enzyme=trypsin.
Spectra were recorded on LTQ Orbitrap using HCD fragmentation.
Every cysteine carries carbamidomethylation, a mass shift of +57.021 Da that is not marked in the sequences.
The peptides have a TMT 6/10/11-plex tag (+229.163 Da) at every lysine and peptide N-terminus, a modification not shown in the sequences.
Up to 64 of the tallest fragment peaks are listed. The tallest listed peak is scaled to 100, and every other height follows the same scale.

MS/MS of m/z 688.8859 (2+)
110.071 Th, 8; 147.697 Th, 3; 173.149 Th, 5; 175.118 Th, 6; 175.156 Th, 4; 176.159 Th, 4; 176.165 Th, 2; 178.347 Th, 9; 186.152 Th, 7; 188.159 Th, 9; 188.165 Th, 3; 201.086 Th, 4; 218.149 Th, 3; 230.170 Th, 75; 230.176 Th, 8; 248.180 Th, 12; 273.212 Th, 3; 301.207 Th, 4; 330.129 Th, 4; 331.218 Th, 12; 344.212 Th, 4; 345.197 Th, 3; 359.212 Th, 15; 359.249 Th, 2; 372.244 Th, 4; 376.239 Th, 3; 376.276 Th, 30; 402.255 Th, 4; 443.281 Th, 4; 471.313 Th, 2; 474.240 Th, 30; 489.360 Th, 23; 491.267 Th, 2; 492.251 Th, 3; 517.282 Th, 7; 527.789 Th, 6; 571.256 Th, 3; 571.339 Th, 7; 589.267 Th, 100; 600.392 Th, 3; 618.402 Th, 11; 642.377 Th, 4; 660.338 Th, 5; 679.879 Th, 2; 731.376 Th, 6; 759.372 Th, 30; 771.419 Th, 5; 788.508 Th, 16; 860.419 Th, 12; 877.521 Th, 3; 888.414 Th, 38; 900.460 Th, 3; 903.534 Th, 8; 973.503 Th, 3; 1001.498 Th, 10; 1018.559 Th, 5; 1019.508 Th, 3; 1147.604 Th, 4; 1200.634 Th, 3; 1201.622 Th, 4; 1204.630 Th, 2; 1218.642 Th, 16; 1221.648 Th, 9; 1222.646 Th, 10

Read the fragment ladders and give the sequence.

The precursor has m/z 688.8859 and charge 2+, which gives a neutral mass of 1375.757 Da.

y series, C-terminal end first, starting from the mass of water plus a proton (19.018):
y1 376.276: +357.258 = K(+229.16)
y2 489.360: +113.084 = L/I
y3 618.402: +129.042 = E
y5 788.508: +170.106 = a gap consistent with A + V, or G + L/I
y6 903.534: +115.026 = D
y7 1018.559: +115.025 = D
Final y -> MH+: 358.21 = E with the terminal +229.16

Beginning at a proton (1.007), read the b ions from the N-terminus:
b1 359.212: +358.205 = E with the terminal +229.16
b2 474.240: +115.028 = D
b3 589.267: +115.027 = D
b5 759.372: +170.105 = a gap consistent with A + V, or G + L/I
b6 888.414: +129.042 = E
b7 1001.498: +113.084 = L/I
What is left from the last b ion to MH+ less water: 357.26 = K(+229.16)

So far the sequence reads EDD[170.105 Da]ELK, with masses in place of the unread parts. L is written for L/I.

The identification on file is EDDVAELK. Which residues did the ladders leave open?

170.105 = VA (calculated 170.106)
Whole peptide: calculated 1375.760 Da, measured 1375.757.

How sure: confident, 99%
Peak assignments: {"376.276": "y1 +K", "489.360": "y2 +L", "618.402": "y3 +E", "788.508": "y5 +VA", "903.534": "y6 +D", "1018.559": "y7 +D", "359.212": "b1 +E", "474.240": "b2 +D", "589.267": "b3 +D", "759.372": "b5 +VA", "888.414": "b6 +E", "1001.498": "b7 +L", "359.249": "y1-NH3", "600.392": "y3-H2O", "571.256": "b3-H2O", "331.218": "a1", "731.376": "a5", "860.419": "a6", "973.503": "a7", "679.879": "p-H2O++", "201.086": "internal-AE", "330.129": "internal-DDV", "230.170": "intact tag"}